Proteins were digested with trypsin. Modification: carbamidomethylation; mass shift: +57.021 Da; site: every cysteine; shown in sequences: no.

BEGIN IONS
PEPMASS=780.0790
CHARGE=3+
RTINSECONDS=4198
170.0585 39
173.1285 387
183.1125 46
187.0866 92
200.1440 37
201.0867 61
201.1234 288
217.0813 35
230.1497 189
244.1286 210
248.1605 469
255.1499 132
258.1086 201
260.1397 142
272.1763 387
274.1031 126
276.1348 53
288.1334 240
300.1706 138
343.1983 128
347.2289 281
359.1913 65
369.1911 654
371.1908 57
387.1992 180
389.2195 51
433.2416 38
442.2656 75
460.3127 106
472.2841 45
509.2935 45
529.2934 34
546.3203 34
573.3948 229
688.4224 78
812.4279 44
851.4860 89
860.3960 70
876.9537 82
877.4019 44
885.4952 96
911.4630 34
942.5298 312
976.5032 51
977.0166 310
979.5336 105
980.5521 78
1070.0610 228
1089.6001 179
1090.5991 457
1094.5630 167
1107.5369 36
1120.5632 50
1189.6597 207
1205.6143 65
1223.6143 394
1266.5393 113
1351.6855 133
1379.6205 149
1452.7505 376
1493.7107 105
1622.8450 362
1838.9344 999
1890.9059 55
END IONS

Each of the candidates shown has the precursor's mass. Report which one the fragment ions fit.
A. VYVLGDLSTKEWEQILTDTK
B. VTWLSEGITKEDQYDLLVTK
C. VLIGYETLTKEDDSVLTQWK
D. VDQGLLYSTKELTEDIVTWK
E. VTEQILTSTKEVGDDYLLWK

Option B. b and y ions matched in the spectrum: 1 for A, 16 for B, 2 for C, 0 for D and 1 for E.

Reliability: 0.99
Peak identities:
y16	1838.9344
b3-H2O	369.1911
y2	248.1605
y10	1223.6143
a2	173.1285
int(WL-CO)	272.1763
y12	1452.7505
y14	1622.8450
b2	201.1234
y3	347.2289
int(TW)	288.1334
y5	573.3948
y2-H2O	230.1497
b3	387.1992
y9	1094.5630
int(TW-CO)	260.1397
int(WL)	300.1706
y11	1351.6855
int(SEG)	274.1031
y4	460.3127
y8	979.5336
y7	851.4860
y6	688.4224
int(TKE)	359.1913
y10-H2O	1205.6143
y17++	976.5032
b2-H2O	183.1125
int(SE)	217.0813
y16-NH3++	911.4630
Apparently also in the isolation window: AEGLVFGPEIITANK, charge 2, m/z 779.93; its peaks: b2 201.0867, b3 258.1086, b4 371.1908, y4 433.2416, y5 546.3203, y8 885.4952